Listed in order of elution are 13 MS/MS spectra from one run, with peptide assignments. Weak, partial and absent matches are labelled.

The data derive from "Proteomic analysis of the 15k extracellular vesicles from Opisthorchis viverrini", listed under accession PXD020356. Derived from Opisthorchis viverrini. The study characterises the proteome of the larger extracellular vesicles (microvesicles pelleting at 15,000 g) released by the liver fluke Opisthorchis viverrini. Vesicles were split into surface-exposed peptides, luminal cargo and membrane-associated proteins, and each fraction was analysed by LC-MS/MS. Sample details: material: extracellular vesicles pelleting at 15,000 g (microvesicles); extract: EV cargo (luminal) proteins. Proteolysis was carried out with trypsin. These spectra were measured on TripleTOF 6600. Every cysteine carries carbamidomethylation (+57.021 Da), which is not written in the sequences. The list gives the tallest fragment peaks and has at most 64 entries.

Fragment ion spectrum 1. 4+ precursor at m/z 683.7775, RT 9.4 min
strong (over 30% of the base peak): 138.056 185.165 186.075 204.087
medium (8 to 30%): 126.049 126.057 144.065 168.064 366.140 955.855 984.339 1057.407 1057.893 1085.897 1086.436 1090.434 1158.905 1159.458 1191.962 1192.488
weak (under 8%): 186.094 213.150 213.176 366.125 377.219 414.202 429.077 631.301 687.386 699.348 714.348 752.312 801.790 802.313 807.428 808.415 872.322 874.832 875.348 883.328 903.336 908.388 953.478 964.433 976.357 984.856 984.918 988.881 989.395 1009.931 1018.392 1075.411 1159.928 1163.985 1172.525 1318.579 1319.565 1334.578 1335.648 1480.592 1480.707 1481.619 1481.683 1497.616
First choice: unassigned
Precursor neutral mass: 2731.081 Da

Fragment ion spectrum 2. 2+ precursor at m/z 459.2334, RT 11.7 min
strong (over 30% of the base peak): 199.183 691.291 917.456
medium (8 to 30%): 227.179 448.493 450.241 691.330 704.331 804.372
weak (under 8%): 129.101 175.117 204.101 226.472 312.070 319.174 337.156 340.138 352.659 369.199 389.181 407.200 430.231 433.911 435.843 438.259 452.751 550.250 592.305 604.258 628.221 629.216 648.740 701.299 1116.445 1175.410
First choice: ILEEEER
Posterior probability: 0.35
Also possible: something else (0.65)
Precursor neutral mass: 916.452 Da
Interpreted peaks: 175.117 y1; 199.183 a2; 227.179 b2; 691.291 y5; 804.372 y6; 917.456 prec

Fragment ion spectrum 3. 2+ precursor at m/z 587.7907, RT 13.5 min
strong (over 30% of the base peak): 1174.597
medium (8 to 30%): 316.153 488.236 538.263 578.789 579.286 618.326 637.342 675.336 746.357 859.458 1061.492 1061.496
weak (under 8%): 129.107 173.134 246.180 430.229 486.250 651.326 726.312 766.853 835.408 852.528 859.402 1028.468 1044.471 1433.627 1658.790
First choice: ISDIAHNYNK
Posterior probability: 0.75
Also possible: something else (0.25)
Precursor neutral mass: 1173.567 Da
Interpreted peaks: 316.153 b3; 430.229 y7^2; 538.263 y4; 578.789 prec-H2O^2; 579.286 prec-NH3^2; 637.342 b6; 675.336 y5; 746.357 y6; 859.458 y7; 1028.468 b9; 1044.471 y9-NH3; 1061.496 y9; 1174.597 prec

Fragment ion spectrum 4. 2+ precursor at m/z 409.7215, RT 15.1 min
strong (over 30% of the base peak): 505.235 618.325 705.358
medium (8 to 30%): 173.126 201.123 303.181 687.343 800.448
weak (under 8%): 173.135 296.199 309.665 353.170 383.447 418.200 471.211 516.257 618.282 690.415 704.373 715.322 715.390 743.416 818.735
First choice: ISLSDQR
Posterior probability: 0.95
Molecular formula: C33H59N11O13 | Monoisotopic mass: 817.4294 Da | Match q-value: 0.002 | Precursor neutral mass: 817.428 Da
Interpreted peaks: 173.126 a2; 201.123 b2; 296.199 b3-H2O; 303.181 y2; 309.665 y5^2; 418.200 y3; 505.235 y4; 516.257 b5; 618.325 y5; 687.343 y6-H2O; 705.358 y6

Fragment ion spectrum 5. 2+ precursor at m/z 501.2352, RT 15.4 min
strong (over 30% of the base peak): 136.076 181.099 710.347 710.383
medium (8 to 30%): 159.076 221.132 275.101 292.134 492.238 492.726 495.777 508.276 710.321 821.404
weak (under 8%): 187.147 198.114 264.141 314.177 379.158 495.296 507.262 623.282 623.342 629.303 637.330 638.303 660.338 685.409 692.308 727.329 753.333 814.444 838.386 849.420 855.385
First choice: none found
Precursor neutral mass: 1000.456 Da

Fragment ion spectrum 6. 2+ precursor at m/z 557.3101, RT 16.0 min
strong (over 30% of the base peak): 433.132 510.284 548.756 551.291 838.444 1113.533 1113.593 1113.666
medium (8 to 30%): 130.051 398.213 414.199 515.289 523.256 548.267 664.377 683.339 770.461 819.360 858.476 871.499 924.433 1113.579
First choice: unassigned
Precursor neutral mass: 1112.606 Da

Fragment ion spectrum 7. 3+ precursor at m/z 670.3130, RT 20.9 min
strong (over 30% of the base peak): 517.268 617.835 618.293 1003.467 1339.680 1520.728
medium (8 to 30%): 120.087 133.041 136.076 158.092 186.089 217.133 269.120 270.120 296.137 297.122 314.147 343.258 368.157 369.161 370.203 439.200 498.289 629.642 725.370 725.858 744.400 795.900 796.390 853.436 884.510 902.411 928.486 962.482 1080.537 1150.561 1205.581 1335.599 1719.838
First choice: not identified
Precursor neutral mass: 2007.917 Da

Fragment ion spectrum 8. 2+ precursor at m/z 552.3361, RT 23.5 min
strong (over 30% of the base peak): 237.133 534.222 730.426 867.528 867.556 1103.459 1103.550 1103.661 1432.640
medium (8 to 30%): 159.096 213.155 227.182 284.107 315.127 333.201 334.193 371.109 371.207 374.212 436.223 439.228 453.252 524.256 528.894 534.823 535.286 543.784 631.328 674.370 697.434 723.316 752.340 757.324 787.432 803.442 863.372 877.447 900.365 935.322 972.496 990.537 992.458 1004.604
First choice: VHGLQAILPR
Posterior probability: 0.50
Also possible: something else (0.50)
Precursor neutral mass: 1102.658 Da
Interpreted peaks: 237.133 b2; 697.434 y6; 867.528 y8; 1004.604 y9

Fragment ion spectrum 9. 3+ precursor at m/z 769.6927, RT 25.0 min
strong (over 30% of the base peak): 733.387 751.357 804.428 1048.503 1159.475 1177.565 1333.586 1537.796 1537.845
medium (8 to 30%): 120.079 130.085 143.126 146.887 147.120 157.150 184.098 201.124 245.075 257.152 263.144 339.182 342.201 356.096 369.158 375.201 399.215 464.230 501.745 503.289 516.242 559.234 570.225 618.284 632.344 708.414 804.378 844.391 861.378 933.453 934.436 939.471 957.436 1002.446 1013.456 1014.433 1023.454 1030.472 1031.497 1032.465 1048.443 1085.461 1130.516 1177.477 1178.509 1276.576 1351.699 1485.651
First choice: FQVNENELGVEDEATEEQVK
Posterior probability: 0.75
Also possible: something else (0.25)
Precursor neutral mass: 2306.056 Da
Interpreted peaks: 120.079 immonium F; 130.085 y1-NH3; 375.201 b3; 503.289 y4; 618.284 b5; 861.378 b7; 933.453 y8; 957.436 b8-NH3; 1013.456 b9-H2O; 1014.433 b9-NH3; 1030.472 y9-H2O; 1031.497 b9; 1276.576 y11; 1333.586 y12; 1485.651 b13-H2O

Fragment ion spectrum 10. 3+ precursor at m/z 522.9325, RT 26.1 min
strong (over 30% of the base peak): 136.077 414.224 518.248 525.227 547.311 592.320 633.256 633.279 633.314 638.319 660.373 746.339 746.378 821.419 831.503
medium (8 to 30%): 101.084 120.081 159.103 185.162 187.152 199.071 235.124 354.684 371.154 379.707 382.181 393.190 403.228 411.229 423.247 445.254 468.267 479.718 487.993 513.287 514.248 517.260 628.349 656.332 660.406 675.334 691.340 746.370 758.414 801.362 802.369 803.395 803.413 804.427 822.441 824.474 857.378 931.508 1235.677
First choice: FPHPITQLDDLDR
Posterior probability: 0.95
Molecular formula: C70H107N19O22 | Monoisotopic mass: 1565.7838 Da | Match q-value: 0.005 | Precursor neutral mass: 1565.776 Da
Interpreted peaks: 120.081 immonium F; 382.181 b3; 403.228 y3; 445.254 internal PHPI; 479.718 y8-NH3^2; 517.260 prec-NH3^3; 518.248 y4; 592.320 b5; 633.279 y5; 746.370 y6; 803.413 b7-H2O; 821.419 b7; 857.378 y7-NH3

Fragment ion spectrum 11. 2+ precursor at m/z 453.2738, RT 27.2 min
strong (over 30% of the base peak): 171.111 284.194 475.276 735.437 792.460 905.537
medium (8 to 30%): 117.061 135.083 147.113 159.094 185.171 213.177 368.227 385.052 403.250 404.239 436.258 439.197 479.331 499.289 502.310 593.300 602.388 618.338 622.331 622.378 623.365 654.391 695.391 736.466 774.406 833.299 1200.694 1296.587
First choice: LGLFAVASK
Posterior probability: 0.50
Also possible: something else (0.50)
Precursor neutral mass: 904.533 Da
Interpreted peaks: 147.113 y1; 171.111 b2; 284.194 b3; 368.227 y7^2; 502.310 b5; 654.391 b7-H2O; 735.437 y7; 792.460 y8

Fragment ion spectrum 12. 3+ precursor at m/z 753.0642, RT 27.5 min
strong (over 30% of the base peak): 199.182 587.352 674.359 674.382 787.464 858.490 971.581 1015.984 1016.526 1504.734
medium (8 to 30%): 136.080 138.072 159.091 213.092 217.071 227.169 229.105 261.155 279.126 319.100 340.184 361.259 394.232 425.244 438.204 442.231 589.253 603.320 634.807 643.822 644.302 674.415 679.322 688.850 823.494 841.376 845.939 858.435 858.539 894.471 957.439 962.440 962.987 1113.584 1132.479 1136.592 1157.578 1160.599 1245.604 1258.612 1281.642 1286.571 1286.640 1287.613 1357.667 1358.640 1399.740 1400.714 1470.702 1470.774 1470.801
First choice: IIGEEGKLDDSELAISPELTK
Posterior probability: 0.90
Molecular formula: C98H165N23O37 | Monoisotopic mass: 2256.1737 Da | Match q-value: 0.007 | Species: Opisthorchis viverrini | Precursor neutral mass: 2256.171 Da
Interpreted peaks: 199.182 a2; 394.232 y7^2; 587.352 y5; 634.807 b12-H2O^2; 643.822 b12^2; 674.382 y6; 787.464 y7; 858.490 y8; 971.581 y9; 1157.578 b11; 1286.640 b12; 1400.714 y13-NH3; 1470.774 b14

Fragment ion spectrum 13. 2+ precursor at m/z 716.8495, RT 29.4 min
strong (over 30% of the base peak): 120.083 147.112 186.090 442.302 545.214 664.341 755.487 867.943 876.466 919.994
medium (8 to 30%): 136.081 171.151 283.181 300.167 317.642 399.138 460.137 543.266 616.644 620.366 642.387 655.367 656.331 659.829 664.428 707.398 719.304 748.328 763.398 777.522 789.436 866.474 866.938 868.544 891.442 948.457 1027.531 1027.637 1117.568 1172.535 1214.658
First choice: unknown
Precursor neutral mass: 1431.684 Da